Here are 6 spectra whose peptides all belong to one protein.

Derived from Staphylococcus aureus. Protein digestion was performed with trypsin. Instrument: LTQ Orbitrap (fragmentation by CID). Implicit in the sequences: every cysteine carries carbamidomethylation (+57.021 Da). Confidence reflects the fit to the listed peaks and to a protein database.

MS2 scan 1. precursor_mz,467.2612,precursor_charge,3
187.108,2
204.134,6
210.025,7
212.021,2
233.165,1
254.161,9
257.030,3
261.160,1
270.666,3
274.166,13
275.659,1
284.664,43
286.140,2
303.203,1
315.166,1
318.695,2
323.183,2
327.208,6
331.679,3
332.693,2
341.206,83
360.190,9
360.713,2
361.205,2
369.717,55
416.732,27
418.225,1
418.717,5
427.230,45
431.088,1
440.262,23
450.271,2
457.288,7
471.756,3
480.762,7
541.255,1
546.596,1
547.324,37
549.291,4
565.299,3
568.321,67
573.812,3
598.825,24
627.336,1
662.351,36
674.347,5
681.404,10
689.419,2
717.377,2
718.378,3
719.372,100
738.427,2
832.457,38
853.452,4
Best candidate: RPSVQIGDPFVGK
Conf.: secure, 99%
Assigned peaks:
ion	m/z
y7	719.372
b6 2+	341.206
b5	568.321
b7 2+	369.717
b8 2+	427.230
b5 2+	284.664
y8	832.457
y5	547.324
y6	662.351
y8 2+	416.732
b11 2+	598.825
b4	440.262
y5 2+	274.166
b6	681.404
b2	254.161
y7 2+	360.190
y9 2+	480.762
y2	204.134
b8-NH3 2+	418.717
b8	853.452
b10 2+	549.291
y11-NH3 2+	565.299
y6 2+	331.679
y9-H2O 2+	471.756
y11 2+	573.812
y2-NH3	187.108
b7-NH3 2+	361.205
b6-NH3 2+	332.693
b7	738.427
b7-H2O 2+	360.713
y4	450.271
internal IGD	286.140
b3-H2O	323.183
y3	303.203
b12 2+	627.336
b5-H2O 2+	275.659
internal SVQ	315.166
b8-H2O 2+	418.225

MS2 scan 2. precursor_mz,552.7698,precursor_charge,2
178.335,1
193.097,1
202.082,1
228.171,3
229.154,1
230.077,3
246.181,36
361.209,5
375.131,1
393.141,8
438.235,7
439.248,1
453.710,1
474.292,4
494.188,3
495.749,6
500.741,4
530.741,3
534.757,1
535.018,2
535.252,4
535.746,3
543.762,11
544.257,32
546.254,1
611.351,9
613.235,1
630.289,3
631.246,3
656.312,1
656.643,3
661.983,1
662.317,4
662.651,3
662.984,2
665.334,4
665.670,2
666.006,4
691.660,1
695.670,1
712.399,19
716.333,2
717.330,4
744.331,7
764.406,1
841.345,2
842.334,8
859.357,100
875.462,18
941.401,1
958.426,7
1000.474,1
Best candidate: NDYTHIDVK
Conf.: secure, 99%
Assigned peaks:
ion	m/z
b7	859.357
y2	246.181
prec-NH3 2+	544.257
y6	712.399
y7	875.462
prec-H2O 2+	543.762
y5	611.351
b7-NH3	842.334
b3	393.141
y7 2+	438.235
b8	958.426
b6	744.331
y8 2+	495.749
y3	361.209
y4	474.292
b5	631.246
y2-H2O	228.171
b2	230.077
b4	494.188
b7-H2O	841.345
a6	716.333
y2-NH3	229.154
a2	202.082
b5-H2O	613.235
b3-H2O	375.131
b8-NH3	941.401

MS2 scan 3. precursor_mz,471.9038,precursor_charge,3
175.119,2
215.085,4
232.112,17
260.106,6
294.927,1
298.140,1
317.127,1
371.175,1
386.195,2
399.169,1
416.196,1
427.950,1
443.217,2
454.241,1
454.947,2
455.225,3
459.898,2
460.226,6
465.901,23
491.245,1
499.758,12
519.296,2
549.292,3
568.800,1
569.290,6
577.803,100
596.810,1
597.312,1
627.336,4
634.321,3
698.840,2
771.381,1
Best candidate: CVGVINHDMIQK
Conf.: secure, 99%
Assigned peaks:
ion	m/z
y10 2+	577.803
prec-H2O 3+	465.901
a2	232.112
y8 2+	499.758
b2	260.106
y10-NH3 2+	569.290
y11 2+	627.336
y9 2+	549.292
y5	634.321
y7 2+	443.217
y4	519.296
y6 2+	386.195
b3	317.127
y6	771.381
y8-NH3 2+	491.245
b4	416.196
y10-H2O 2+	568.800

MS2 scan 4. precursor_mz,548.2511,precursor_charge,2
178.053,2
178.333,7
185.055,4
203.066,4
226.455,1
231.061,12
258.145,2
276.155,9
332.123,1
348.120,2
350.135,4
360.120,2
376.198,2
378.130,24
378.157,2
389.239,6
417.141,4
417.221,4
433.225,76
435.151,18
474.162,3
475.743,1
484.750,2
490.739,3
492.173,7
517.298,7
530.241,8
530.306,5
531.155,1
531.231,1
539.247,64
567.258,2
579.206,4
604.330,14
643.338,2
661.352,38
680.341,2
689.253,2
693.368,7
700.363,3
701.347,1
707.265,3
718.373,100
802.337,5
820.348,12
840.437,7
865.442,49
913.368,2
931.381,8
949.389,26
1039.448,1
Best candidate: DDFGGSQLEK
Conf.: secure, 99%
Assigned peaks:
ion	m/z
y7	718.373
y8 2+	433.225
prec-H2O 2+	539.247
y8	865.442
y6	661.352
b9	949.389
b3	378.130
b4	435.151
y5	604.330
b2	231.061
b8	820.348
y2	276.155
b9-H2O	931.381
b5	492.173
y4	517.298
y3	389.239
b8-H2O	802.337
a3	350.135
b4-H2O	417.141
b6	579.206
a2	203.066
b7	707.265
y9 2+	490.739
y7-H2O	700.363
b5-H2O	474.162
b3-H2O	360.120
y2-H2O	258.145
y6-H2O	643.338
b7-H2O	689.253
y7-NH3	701.347

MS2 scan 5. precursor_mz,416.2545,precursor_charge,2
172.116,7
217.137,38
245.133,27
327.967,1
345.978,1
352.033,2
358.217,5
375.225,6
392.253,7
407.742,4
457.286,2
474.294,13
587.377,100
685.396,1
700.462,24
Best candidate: MLLVVEK
Conf.: secure, 99%
Assigned peaks:
ion	m/z
y5	587.377
a2	217.137
b2	245.133
y6	700.462
y4	474.294
y3	375.225
b3	358.217
prec-NH3 2+	407.742
b4	457.286
b6	685.396

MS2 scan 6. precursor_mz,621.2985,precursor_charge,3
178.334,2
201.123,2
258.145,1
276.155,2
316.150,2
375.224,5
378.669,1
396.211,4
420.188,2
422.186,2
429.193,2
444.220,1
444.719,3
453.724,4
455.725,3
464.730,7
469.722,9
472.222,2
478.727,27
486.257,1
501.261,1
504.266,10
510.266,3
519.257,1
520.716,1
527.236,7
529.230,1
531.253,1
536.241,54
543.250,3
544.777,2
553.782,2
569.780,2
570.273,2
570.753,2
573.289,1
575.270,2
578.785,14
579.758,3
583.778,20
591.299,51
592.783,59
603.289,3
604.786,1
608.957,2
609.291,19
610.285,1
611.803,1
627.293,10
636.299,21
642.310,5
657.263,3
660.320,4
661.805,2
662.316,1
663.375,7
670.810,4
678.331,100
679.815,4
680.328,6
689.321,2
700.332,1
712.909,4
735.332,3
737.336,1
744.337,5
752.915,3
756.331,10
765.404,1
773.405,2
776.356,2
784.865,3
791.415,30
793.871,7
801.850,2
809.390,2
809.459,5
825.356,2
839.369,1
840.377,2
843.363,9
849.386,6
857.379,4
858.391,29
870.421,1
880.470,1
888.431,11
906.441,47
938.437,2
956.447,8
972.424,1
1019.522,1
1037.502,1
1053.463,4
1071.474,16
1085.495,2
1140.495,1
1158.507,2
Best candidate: VNHEFESLDLSSEVEK
Conf.: secure, 99%
Assigned peaks:
ion	m/z
y6	678.331
b10 2+	592.783
b9 2+	536.241
y5	591.299
y8	906.441
y7	791.415
b15 2+	858.391
b8 2+	478.727
b11 2+	636.299
b10-H2O 2+	583.778
b9	1071.474
y8-H2O	888.431
b5	627.293
b6	756.331
y4	504.266
b8-H2O 2+	469.722
b7	843.363
b8	956.447
b14 2+	793.871
b9-H2O 2+	527.236
b15-H2O 2+	849.386
y3	375.224
b13 2+	744.337
b12 2+	679.815
b12-H2O 2+	670.810
y7 2+	396.211
y8 2+	453.724
b9-H2O	1053.463
y6-H2O	660.320
b14-H2O 2+	784.865
y8-H2O 2+	444.719
b13-H2O 2+	735.332
y9 2+	510.266
y7-H2O	773.405
b7 2+	422.186
y10 2+	553.782
y2	276.155
internal SLD	316.150
y10-H2O 2+	544.777
b8-H2O	938.437
b7-H2O	825.356
internal SL	201.123
y9	1019.522
y9-H2O 2+	501.261
y4-H2O	486.257
y5-H2O	573.289
b6 2+	378.669
y2-H2O	258.145

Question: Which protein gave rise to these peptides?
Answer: Phosphoribosylformylglycinamidine synthase subunit PurL (purL, P65900).

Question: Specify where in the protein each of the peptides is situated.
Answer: CVGVINHDMIQK (190-201), RPSVQIGDPFVGK (241-253), MLLVVEK (322-328), NDYTHIDVK (395-403), DDFGGSQLEK (582-591), VNHEFESLDLSSEVEK (597-612).

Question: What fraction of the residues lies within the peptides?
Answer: They cover 9% of the protein, 67 of its 729 residues.